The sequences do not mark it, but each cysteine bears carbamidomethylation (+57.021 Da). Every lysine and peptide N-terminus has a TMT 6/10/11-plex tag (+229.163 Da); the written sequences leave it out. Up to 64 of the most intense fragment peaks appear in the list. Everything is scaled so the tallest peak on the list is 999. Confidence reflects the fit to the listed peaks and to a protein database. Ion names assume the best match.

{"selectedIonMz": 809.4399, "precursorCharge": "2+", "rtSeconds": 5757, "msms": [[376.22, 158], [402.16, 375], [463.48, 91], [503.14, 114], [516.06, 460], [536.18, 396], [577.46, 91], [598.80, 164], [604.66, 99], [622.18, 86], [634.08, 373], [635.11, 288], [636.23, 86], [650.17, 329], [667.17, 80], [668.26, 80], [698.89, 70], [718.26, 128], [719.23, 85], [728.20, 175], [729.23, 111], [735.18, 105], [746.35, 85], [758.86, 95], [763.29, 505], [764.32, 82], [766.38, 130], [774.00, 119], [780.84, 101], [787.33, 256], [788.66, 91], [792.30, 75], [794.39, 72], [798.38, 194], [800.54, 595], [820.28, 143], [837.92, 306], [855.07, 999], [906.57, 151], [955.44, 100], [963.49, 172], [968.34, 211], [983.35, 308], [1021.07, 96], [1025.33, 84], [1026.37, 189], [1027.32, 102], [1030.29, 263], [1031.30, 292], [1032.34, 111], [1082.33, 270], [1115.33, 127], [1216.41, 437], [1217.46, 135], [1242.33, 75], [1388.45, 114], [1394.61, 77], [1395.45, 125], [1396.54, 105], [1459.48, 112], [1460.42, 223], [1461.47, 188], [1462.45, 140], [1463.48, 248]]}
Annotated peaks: {"y1 +K": 376.22, "y2 +C": 536.18, "y4 +YV": 798.38, "y5 +G": 855.07, "y6 +I": 968.34, "y7 +F": 1115.33, "y8 +T": 1216.41, "b2 +GD": 402.16, "b3 +T": 503.14, "b4 +F": 650.17, "b5 +I": 763.29, "b6 +G": 820.28, "b7 +Y": 983.35, "b8 +V": 1082.33, "b9 +C": 1242.33, "a4": 622.18, "a6": 792.30, "prec-H2O²⁺": 800.54, "b5 iso1": 764.32, "y8 iso1": 1217.46}
Best hit: GDTFIGYVCK - 99%
PTMs: only the fixed ones
Bonds covered: 8 of 9
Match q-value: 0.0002
Protein: EGF-like repeat and discoidin I-like domain-containing protein 3 (Edil3, O35474)
Measured neutral mass: 1616.865 Da

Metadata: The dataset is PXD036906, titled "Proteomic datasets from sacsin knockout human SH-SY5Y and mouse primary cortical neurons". Source organism: Mus musculus. The sample was digested using trypsin. The method of fragmentation was CID. Fragment masses are of low resolution, good to about 0.5 m/z.